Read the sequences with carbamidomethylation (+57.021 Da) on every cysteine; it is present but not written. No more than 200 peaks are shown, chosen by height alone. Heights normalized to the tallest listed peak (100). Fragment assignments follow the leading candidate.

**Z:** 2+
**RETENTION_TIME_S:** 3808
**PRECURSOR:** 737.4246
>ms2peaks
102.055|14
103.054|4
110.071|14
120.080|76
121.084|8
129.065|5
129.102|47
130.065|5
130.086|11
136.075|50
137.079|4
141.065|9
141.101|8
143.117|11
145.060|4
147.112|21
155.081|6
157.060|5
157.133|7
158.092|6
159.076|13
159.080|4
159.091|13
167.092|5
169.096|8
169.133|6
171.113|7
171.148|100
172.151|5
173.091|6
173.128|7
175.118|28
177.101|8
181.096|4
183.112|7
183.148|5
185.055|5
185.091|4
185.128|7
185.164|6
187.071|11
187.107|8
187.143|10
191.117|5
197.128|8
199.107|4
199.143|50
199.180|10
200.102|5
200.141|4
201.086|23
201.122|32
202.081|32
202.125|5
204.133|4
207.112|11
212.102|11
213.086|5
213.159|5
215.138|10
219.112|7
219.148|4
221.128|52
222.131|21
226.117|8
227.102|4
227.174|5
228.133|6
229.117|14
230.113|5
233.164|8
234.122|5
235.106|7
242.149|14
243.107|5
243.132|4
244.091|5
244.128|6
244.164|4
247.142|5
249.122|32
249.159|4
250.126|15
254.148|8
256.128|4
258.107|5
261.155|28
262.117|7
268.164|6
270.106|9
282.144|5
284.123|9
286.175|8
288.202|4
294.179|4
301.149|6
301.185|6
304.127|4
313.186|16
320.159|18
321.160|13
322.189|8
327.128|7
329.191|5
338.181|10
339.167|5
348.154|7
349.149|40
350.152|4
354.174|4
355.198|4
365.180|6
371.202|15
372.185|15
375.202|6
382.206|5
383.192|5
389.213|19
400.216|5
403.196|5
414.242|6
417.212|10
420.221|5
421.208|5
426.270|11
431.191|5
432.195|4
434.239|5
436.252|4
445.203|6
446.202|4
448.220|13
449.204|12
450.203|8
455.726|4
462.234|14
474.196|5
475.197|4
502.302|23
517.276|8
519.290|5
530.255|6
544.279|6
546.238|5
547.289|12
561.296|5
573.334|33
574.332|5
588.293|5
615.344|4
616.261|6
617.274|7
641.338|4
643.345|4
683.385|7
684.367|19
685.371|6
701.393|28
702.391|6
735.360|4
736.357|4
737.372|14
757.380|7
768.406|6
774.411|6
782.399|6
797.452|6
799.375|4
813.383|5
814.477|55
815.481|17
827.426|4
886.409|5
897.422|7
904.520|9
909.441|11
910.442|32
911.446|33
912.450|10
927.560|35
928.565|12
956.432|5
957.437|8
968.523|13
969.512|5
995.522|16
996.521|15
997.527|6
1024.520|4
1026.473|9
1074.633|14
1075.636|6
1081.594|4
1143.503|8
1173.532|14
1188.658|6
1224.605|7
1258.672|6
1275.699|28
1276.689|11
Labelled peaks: [(147.112, "y1 +K"), (261.155, "y2 +N"), (389.213, "y3 +Q"), (502.302, "y4 +L"), (573.334, "y5 +A"), (701.393, "y6 +Q"), (814.477, "y7 +I"), (927.560, "y8 +I"), (1074.633, "y9 +F"), (1188.658, "y10 +N"), (1275.699, "y11 +S"), (199.143, "b2 +VV"), (286.175, "b3 +S"), (400.216, "b4 +N"), (547.289, "b5 +F"), (129.102, "y1-H2O"), (130.086, "y1-NH3"), (244.128, "y2-NH3"), (371.202, "y3-H2O"), (372.185, "y3-NH3"), (684.367, "y6-NH3"), (797.452, "y7-NH3"), (1258.672, "y11-NH3"), (268.164, "b3-H2O"), (382.206, "b4-H2O"), (383.192, "b4-NH3"), (530.255, "b5-NH3"), (643.345, "b6-NH3"), (171.148, "a2"), (519.290, "a5"), (301.149, "int(VSN)"), (313.186, "int(IQA)"), (349.149, "int(SNF)"), (375.202, "int(NFI)"), (426.270, "int(IIQA)"), (448.220, "int(VSNF)"), (462.234, "int(SNFI)"), (120.080, "immonium F"), (121.084, "immonium F iso1"), (172.151, "a2 iso1"), (350.152, "int(SNF) iso1"), (574.332, "y5 iso1"), (685.371, "y6-NH3 iso1"), (702.391, "y6 iso1"), (815.481, "y7 iso1"), (928.565, "y8 iso1"), (1075.636, "y9 iso1")]
Ranking:
  VVSNFIIQALQNK [0.99]
Modified residues: none
Chemical formula: C67H112N18O19
Share of listed intensity explained: 40%
Bonds covered: 11 of 12
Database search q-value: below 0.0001
Protein match: UDP-glucuronate decarboxylase (PHATRDRAFT_41531, B7GEG7)
Measured neutral mass: 1472.835 Da
Order not shown by the fragments: none

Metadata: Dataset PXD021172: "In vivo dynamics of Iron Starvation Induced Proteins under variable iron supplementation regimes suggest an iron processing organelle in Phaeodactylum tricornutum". Sampled organism(s): Phaeodactylum tricornutum. The sample: material: cells. The protein sample was treated with trypsin for digestion. Instrument for these spectra: Q Exactive Plus.